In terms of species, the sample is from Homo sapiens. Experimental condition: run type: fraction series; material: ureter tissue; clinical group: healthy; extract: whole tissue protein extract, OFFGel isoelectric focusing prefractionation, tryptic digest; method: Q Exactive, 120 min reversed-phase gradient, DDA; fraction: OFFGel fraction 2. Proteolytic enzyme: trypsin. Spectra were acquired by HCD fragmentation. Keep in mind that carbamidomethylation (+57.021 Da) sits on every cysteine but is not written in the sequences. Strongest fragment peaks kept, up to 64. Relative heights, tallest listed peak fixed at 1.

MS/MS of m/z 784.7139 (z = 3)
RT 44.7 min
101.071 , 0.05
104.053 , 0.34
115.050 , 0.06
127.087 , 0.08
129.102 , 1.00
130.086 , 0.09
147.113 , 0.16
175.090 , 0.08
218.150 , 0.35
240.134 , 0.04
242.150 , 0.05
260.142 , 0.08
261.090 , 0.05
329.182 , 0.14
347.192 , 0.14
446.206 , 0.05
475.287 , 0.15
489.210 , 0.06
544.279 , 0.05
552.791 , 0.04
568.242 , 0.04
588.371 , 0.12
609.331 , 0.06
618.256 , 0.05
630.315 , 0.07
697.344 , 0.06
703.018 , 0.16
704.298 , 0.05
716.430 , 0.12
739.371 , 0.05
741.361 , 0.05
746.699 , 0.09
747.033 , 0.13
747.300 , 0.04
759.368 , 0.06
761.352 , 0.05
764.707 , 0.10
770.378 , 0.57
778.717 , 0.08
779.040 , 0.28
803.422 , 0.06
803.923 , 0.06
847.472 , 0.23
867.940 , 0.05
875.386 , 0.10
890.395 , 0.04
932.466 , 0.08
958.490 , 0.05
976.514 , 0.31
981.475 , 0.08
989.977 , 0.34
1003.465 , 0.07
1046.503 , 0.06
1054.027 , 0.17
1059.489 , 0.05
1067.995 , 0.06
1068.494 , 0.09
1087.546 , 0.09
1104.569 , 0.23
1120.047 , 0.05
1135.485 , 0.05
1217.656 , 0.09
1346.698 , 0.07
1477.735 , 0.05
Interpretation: [Carbamyl]-AMKDEEKMELQEMQLKEAK
Match probability: 50%
Other possibilities: [Carbamyl]-AMKDEEKMEIQEMQLKEAK (50%)
These differ only by I and L, which have the same mass.
Explained peaks for the leading candidate:
ion	m/z
immonium Q	101.07
immonium M	104.05
b1	115.05
y1-H2O	129.10
y1-NH3	130.09
y1	147.11
y2	218.15
LQ internal	242.15
MK internal	260.14
ME internal	261.09
y3-H2O	329.18
y3	347.19
y4	475.29
b4	489.21
y9-NH3^2	544.28
y9^2	552.79
b9^2	568.24
y5	588.37
y10^2	609.33
b5	618.26
y17^3	703.02
y6	716.43
y12^2	739.37
y18^3	746.70
y18^3 13C	747.03
b6	747.30
parent-H2O^3	778.72
parent-NH3^3	779.04
y13^2	803.42
y13^2 13C	803.92
y7	847.47
y14^2	867.94
b7	875.39
y15^2	932.47
y8	976.51
y16-NH3^2	981.48
y16^2	989.98
b16^2	1003.47
y17^2	1054.03
b17-NH3^2	1059.49
b17^2	1068.00
b17^2 13C	1068.49
y9-NH3	1087.55
y9	1104.57
b9	1135.49
y10	1217.66
y11	1346.70
y12	1477.74